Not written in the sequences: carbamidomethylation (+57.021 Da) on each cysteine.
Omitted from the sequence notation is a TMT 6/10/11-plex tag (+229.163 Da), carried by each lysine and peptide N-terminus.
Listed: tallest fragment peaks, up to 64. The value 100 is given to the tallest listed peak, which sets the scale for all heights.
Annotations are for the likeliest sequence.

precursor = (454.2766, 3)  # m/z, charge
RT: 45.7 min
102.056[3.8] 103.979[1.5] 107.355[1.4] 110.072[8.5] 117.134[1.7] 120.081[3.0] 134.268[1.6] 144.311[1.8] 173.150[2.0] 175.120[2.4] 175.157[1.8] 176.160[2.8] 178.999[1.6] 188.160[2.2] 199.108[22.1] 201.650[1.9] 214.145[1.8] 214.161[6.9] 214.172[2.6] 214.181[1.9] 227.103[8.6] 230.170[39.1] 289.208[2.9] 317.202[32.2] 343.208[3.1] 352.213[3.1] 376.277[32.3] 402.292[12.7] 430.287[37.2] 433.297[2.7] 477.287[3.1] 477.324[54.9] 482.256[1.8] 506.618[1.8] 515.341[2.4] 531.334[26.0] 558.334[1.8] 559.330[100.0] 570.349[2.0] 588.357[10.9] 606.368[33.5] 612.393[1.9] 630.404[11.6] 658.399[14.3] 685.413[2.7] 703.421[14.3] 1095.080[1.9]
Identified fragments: y1 +K 376.277, y2 +T 477.324, y3 +E 606.368, y4 +P 703.421, y4²⁺ 352.213, b1 +S 317.202, b2 +I 430.287, b3 +E 559.330, b4 +V 658.399, y3-H2O 588.357, y4-H2O 685.413, y4-H2O²⁺ 343.208, a1 289.208, a2 402.292, a3 531.334, a4 630.404, internal PE-CO 199.108, internal PE 227.103, E immonium 102.056, cleaved tag 230.170
Shortlist:
#1 SIEVPETK | 99%
Modifications: only the fixed ones | Formula: C55[13C]8H107N11[15N]2O19 | Share of listed intensity explained: 87% | Cleavages seen: 7 of 7 | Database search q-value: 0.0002 | Species: Mus musculus | Order not shown by the fragments: none

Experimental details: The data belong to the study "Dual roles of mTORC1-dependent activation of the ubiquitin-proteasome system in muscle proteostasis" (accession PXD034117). Species: Mus musculus. The sample: material: skeletal muscle. The peptides come from proteins digested with trypsin. Spectra were acquired on Q Exactive HF.